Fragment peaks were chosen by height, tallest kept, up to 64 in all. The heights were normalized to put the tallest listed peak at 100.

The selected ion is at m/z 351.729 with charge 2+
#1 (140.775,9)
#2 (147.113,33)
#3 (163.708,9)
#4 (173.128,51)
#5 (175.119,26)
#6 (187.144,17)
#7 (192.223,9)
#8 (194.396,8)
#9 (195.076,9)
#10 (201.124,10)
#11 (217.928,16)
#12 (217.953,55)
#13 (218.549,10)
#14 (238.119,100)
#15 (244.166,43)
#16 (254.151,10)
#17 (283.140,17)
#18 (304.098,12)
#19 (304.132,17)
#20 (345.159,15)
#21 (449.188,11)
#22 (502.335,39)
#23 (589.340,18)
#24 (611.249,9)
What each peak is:
m/z 173.128: a2
m/z 502.335: y5
m/z 147.113: y1
m/z 201.124: b2
Call: LSGLKGK
Certainty: 60%
Observed mass: 701.443 Da

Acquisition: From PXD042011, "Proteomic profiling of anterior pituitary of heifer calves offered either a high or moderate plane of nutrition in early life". This sample is of Bos taurus origin. Sample details: material: anterior pituitary; treatment: high plane of nutrition; time: 21 weeks of age. Peptides were produced with trypsin as the protease. MS/MS on Q Exactive HF, fragmentation by HCD.